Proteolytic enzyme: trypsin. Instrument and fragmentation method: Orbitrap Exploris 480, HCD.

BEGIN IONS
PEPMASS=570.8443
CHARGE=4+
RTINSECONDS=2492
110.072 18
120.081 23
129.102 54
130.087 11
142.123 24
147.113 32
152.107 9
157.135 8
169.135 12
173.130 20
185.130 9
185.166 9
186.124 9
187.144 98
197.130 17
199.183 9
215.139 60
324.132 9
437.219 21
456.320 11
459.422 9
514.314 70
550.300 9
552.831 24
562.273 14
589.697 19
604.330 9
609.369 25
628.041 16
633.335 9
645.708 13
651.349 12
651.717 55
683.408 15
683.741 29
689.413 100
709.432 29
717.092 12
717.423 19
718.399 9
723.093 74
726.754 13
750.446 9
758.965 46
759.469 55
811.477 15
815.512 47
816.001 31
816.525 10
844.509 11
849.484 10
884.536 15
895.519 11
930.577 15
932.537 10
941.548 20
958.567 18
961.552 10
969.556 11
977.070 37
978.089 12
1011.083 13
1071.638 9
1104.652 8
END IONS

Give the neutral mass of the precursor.
Applying (m/z − 1.00728) × 4 yields 2279.348 Da.

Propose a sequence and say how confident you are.
LTIADHLVSLLFIERLNGKK (secure, 99%)

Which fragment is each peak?
689.413: y(18)(3+); 187.144: a(2); 723.093: y(19)(3+); 215.139: b(2); 759.469: y(13)(2+)+i; 651.717: y(17)(3+); 129.102: y(1)-H2O; 815.512: y(14)(2+); 758.965: y(13)(2+); 977.070: y(17)(2+); 147.113: y(1); 709.432: y(12)(2+); 609.369: y(10)(2+); 552.831: y(9)(2+); 120.081: imm F; 437.219: internal IADH; 941.548: y(16)(2+); 589.697: y(15)(3+); 110.072: imm H; 197.130: b(2)-H2O; 628.041: y(16)(3+); 651.349: b(6); 130.087: y(1)-NH3; 844.509: y(7); 633.335: b(6)-H2O; 186.124: internal GK; 750.446: y(13)-NH3(2+); 324.132: internal ADH; 185.130: internal IA; 1104.652: y(9); 157.135: internal IA-CO

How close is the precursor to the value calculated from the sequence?
The expected m/z is 570.8414, making the error +5.1 ppm.

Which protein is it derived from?
Flagella accessory protein E (flaE, Q6LWN8, Methanococcus maripaludis), residues 90 to 109.